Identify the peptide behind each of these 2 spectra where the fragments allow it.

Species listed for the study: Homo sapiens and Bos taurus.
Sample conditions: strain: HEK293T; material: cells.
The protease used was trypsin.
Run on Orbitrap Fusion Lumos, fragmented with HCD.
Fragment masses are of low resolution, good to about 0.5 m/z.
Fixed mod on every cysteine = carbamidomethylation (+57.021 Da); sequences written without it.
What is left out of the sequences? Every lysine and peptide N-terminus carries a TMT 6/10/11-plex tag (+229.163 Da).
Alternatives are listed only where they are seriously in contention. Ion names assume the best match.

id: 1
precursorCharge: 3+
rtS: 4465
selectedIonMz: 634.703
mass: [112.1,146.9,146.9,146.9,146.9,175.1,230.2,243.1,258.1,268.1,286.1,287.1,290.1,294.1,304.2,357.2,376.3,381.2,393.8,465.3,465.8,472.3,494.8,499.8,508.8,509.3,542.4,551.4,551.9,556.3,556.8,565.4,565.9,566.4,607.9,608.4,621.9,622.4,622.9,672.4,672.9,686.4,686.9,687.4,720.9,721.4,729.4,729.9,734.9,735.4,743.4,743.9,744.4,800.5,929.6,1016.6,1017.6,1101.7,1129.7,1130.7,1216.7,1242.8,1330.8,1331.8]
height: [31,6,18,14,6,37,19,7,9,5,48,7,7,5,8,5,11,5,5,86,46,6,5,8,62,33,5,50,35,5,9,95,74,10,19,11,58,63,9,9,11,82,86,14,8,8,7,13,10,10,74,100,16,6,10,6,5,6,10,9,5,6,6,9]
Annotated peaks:
- y1 +R, 175.1
- y5, 686.4
- y12²⁺, 743.9
- b6, 929.6
- b6²⁺, 465.3
- b7 +S, 1016.6
- b7²⁺, 508.8
- b8 +L, 1129.7
- b8²⁺, 565.4
- b9 +S, 1216.7
- b10²⁺ +R, 686.9
- y12-H2O²⁺, 734.9
- b7-H2O²⁺, 499.8
- b8-H2O²⁺, 556.3
Possible sequences:
#1 VSLERDSLSRELLR (confident, 98%)
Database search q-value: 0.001

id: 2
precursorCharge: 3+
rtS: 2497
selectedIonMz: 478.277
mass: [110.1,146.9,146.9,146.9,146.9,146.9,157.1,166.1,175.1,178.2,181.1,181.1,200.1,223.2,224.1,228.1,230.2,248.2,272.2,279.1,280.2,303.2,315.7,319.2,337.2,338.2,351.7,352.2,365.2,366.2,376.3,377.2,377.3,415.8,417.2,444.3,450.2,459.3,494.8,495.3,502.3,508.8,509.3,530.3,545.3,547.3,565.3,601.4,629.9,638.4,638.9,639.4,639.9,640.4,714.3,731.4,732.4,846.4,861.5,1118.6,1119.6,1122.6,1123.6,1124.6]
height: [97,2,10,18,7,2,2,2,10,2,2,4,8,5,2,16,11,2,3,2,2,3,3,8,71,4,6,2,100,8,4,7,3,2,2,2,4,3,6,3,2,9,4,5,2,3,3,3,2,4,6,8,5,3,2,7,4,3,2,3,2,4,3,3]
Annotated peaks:
- y1 +R, 175.1
- y3 +RI, 444.3
- y4 +T, 545.3
- y5 +W, 731.4
- y8²⁺ +RGA, 508.8
- b5²⁺, 351.7
- b7²⁺ +WT, 495.3
- y5 iso1, 732.4
Possible sequences:
#1 MGRGAWTRIR (likely, 75%)